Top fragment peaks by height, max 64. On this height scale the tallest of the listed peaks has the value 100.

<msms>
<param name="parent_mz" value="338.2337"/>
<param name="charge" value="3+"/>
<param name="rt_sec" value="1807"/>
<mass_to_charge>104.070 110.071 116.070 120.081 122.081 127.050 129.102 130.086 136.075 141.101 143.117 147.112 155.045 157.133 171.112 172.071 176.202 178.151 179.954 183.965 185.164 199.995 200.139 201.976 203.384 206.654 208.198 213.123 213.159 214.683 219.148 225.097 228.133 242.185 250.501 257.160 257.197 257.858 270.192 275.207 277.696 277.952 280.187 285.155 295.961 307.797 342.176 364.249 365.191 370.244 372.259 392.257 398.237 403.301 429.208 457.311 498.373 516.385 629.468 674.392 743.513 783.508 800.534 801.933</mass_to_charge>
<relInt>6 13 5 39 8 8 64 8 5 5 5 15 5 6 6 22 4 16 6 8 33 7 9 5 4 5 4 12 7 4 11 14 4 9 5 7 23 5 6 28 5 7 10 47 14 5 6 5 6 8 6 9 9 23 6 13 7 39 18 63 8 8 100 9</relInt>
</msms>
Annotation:
- 147.112: y1
- 275.207: y2
- 403.301: y3
- 516.385: y4
- 629.468: y5
- 743.513: y6
- 372.259: y6^2+
- 800.534: y7
- 457.311: y8^2+
- 213.159: b2
- 129.102: y1-H2O
- 130.086: y1-NH3
- 257.197: y2-H2O
- 498.373: y4-H2O
- 783.508: y7-NH3
- 392.257: y7-NH3^2+
- 185.164: a2
- 242.185: a3
- 285.155: int LGN
- 398.237: int LGNI
Assignment: VLGNIIKKK (99%)
Mods: none
Monoisotopic mass: 1011.6805 Da
Precursor error: -1.2 ppm
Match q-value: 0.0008
From protein: Voltage-gated potassium channel subunit beta-2 (KCNAB2, Q13303)
Position in protein: 98-106
Protein's organism: Homo sapiens
Neutral mass: 1011.679 Da
Stretches of unproven order: none

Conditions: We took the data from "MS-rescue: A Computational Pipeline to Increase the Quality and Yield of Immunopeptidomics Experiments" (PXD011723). The sample is from Homo sapiens. Immunopeptidomics of the Jurkat T-cell leukemia line, in which HLA class I peptides were isolated after cell lysis with different detergents at concentrations above or below their critical micelle concentration. The data serve to test a computational pipeline that refines peptide-spectrum assignment using the HLA allele binding specificities of the cell line. Digestion protocol: none (no protease). The instrument used was Orbitrap Fusion Lumos.